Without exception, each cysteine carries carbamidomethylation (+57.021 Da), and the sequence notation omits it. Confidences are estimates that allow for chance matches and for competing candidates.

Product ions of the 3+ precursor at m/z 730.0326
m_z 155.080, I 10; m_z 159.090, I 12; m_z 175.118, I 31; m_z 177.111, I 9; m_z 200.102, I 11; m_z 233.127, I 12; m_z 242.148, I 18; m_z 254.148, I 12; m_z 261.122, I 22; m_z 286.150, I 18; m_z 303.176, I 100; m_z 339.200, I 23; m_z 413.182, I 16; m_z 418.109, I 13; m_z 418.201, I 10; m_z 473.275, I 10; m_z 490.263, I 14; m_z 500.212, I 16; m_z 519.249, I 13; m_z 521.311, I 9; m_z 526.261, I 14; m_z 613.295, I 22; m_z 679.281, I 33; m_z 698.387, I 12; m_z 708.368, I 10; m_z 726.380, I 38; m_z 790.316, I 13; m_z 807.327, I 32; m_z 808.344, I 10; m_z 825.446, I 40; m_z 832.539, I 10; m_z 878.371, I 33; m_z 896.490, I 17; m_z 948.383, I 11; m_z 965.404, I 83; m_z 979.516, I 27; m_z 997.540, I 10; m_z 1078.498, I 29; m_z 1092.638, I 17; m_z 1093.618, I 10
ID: SPWELLVATILSAQCTDQR (confidence 0.90)
Molecular formula: C95H154N26O31S; Calculated monoisotopic mass: 2187.0994 Da; Precursor mass error: -10.7 ppm; Backbone bonds with an ion: 14 of 18; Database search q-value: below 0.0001; Source protein: Endonuclease III (nth, A0A0K2GC23); Residues: 38-56; Species: Nitrospira moscoviensis; Neutral mass: 2187.076 Da; Order not shown by the fragments: S1-E4, A13-Q14
Fragment ions: Imm-W 159.090 | y1 175.118 | int AQ 200.102 | y2-NH3 286.150 | y2 303.176 | int PWE 413.182 | y3 418.201 | b4 500.212 | y4 519.249 | int PWEL 526.261 | b5 613.295 | y5 679.281 | a6 698.387 | b6-H2O 708.368 | b6 726.380 | y6-NH3 790.316 | b7 825.446 | y7 878.371 | b8 896.490 | y8-NH3 948.383 | y8 965.404 | b9-H2O 979.516 | b9 997.540 | y9 1078.498

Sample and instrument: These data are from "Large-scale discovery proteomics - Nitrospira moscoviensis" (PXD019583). Taxon: Nitrospira moscoviensis. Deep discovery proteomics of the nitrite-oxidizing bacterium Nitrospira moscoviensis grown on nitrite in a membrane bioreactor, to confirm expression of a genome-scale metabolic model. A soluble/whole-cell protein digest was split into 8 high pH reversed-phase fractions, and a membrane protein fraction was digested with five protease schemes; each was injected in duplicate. Sample details: run type: fraction series; strain: M-1; genome: NZ_CP011801.1; material: cells; medium: NOB mineral salts medium with nitrite; setting: membrane bioreactor, steady state; extract: soluble protein fraction, high pH reversed-phase fractionated; fraction: high pH fraction 8. The proteins had been digested by trypsin. These spectra were measured on Q Exactive.